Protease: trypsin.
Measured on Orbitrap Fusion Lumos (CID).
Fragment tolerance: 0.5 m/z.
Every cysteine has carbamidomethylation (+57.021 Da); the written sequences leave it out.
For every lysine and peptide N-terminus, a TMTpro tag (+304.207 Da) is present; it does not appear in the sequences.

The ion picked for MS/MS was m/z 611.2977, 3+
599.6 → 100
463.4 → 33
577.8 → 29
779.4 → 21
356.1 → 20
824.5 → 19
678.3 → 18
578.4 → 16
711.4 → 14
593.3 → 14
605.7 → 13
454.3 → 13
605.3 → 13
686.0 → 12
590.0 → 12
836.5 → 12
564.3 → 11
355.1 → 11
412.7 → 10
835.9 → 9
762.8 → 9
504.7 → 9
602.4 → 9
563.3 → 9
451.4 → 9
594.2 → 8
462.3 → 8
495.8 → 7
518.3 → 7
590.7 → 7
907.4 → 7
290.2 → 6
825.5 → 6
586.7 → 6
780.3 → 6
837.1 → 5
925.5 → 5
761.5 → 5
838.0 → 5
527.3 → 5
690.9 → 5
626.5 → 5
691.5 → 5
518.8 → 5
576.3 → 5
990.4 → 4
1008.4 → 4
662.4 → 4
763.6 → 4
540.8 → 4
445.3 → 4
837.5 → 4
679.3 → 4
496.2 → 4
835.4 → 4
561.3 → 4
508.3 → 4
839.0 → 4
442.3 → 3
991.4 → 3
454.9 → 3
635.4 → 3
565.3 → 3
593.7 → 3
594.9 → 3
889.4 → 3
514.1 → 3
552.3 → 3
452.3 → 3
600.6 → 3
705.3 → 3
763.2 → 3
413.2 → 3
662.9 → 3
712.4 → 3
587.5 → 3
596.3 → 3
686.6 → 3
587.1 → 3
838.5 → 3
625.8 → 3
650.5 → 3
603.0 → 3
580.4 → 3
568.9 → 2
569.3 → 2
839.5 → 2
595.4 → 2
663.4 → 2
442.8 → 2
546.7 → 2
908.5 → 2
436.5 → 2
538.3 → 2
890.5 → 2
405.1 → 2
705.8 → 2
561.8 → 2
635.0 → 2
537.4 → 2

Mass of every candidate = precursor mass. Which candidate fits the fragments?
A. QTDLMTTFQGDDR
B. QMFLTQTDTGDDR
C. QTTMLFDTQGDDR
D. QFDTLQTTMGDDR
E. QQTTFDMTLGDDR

Answer: B
Series b and y, matched ions: 6 for A, 16 for B, 7 for C, 8 for D and 6 for E.

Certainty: near certain
Assignments: y(2) 290.2, y(3) 405.1, y(8)^2 454.3, b(5)^2 463.4, y(9)^2 504.7, y(5) 563.3, b(2) 564.3, b(2) M+1 565.3, b(7)^2 577.8, p-H2O^3 605.7, y(6) 678.3, y(6) M+1 679.3, b(9)^2 686.0, b(3) 711.4, b(3) M+1 712.4, y(7) 779.4, y(7) M+1 780.3, b(4) 824.5, b(4) M+1 825.5, y(8) 907.4, b(5) 925.5, y(9) 1008.4